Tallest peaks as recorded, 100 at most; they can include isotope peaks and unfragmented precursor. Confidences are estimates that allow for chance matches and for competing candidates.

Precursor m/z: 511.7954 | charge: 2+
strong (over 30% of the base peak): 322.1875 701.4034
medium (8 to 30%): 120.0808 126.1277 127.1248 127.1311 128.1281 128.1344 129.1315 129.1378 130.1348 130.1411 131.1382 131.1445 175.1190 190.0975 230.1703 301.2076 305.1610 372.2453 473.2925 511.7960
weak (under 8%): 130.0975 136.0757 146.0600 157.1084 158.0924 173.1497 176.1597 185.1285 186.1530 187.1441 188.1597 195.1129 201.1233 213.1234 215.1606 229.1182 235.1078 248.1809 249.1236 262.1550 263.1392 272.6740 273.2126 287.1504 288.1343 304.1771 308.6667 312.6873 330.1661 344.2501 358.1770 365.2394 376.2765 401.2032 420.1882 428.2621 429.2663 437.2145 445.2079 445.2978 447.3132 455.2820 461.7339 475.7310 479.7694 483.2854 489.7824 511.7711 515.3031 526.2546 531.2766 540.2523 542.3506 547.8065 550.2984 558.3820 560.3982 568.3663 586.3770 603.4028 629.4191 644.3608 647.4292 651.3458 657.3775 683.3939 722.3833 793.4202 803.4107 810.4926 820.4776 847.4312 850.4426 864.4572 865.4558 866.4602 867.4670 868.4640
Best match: [TMT6plex]-AATLDFR
Assignment confidence: 0.99
Molecular formula: C43[13C]4H76N11[15N]O13
Theoretical neutral mass: 1021.5759 Da
Error: +0.3 ppm
Matched intensity: 78%
Bonds covered: 6 of 6
Protein: Fucose kinase (Fcsk, A0ABK0LNN2)
Neutral mass: 1021.576 Da
Ions assigned: 175.1190 y1, 322.1875 y2, 437.2145 y3, 550.2984 y4, 651.3458 y5, 722.3833 y6, 301.2076 b1, 372.2453 b2, 473.2925 b3, 586.3770 b4, 701.4034 b5, 157.1084 y1-18, 158.0924 y1-17, 304.1771 y2-18, 305.1610 y2-17, 420.1882 y3-17, 455.2820 b3-18, 568.3663 b4-18, 683.3939 b5-18, 273.2126 a1, 344.2501 a2, 445.2978 a3, 558.3820 a4, 511.7960 p^2, 201.1233 internal-LD-28, 229.1182 internal-LD, 330.1661 internal-TLD, 401.2032 internal-ATLD, 120.0808 imm F, 230.1703 cleaved tag, 126.1277 reporter ion, 127.1248 reporter ion, 127.1311 reporter ion, 128.1281 reporter ion, 128.1344 reporter ion, 129.1315 reporter ion, 129.1378 reporter ion, 130.1348 reporter ion, 130.1411 reporter ion, 131.1382 reporter ion, 131.1445 reporter ion

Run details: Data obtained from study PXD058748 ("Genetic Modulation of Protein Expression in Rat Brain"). Derived from Rattus norvegicus. The sample: material: whole brain. The proteins were cleaved with trypsin. Tandem mass spectra were obtained on Orbitrap Fusion by means of HCD fragmentation.